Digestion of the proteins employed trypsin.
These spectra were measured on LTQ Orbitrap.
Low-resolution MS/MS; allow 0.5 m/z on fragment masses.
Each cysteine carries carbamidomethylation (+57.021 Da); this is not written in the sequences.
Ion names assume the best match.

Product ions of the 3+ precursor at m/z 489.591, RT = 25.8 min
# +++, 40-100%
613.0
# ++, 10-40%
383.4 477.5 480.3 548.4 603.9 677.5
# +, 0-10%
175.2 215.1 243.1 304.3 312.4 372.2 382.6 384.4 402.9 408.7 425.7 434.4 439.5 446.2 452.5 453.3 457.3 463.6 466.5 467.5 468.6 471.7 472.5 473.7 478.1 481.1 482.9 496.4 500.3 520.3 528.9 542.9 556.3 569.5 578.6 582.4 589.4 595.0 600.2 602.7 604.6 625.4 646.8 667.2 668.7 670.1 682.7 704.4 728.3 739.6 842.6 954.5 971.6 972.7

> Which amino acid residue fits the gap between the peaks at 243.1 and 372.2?
Spacing 129.1 -> glutamate (E), residue mass 129.0.

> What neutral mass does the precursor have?
It comes to 1465.751 Da, via (m/z − 1.00728) × 3.

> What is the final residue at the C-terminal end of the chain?
Arginine, R.

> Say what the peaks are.
ion	m/z
y2 +HR	312.4
y3 +A	383.4
y6 +NEI	739.6
y7++ +K	434.4
y9++ +ID	548.4
y10++ +E	613.0
y11++ +E	677.5
b2 +IE	243.1
b3 +E	372.2
b5 +ID	600.2
b8 +KNE	971.6
b11++ +IAH	646.8
y10-H2O++	603.9
y11-H2O++	668.7
b8-H2O++	477.5
a2	215.1
y3 isotope	384.4
b8 isotope	972.7

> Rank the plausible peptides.
* IEEIDKNEIAHR (99%)

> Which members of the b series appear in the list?
b2, b3, b5, b8 and b11.

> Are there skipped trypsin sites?
The chain stayed uncut after K6, which makes 1.

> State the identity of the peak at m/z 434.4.
At m/z 434.4: y7++, corresponding to the last 7 residues (KNEIAHR), charge 2+.